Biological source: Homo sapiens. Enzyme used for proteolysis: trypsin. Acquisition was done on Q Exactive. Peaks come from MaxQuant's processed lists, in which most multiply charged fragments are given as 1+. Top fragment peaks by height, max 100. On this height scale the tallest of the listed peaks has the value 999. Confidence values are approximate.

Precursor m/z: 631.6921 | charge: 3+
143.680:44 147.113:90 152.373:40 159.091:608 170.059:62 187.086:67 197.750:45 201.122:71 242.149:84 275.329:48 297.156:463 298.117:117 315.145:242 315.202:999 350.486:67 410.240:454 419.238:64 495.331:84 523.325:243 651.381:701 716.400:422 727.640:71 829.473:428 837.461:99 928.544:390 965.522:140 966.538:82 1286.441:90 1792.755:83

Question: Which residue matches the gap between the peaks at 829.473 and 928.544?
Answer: Here the gap is 99.071, a match for valine (V) with its residue mass of 99.068.

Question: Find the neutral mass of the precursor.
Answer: In daltons, 1892.054, from (m/z − 1.00728) × 3.

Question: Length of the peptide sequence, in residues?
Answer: 17 residues long.

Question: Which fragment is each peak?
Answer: 147.113 is y1 | 315.202 is y3 | 716.400 is y7 | 829.473 is y8 | 928.544 is y9 | 297.156 is b3 | 410.240 is b4 | 523.325 is b5 | 651.381 is b6 | 837.461 is b7 | 965.522 is b8 | 201.122 is y2-NH3 | 495.331 is a5 | 242.149 is QI internal | 315.145 is QW internal | 159.091 is immonium W

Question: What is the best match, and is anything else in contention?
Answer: PAQILQWQVLSNTVPAK (prob. 99%)

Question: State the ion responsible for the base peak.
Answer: The signal at m/z 315.202 corresponds to y3, namely the last 3 residues (PAK), charge 1+.

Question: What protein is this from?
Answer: Kappa-casein (CSN3, P02668, Bos taurus), residues 91 to 107.

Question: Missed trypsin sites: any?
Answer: Missed cleavages: none.

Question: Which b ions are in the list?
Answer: b3, b4, b5, b6, b7 and b8.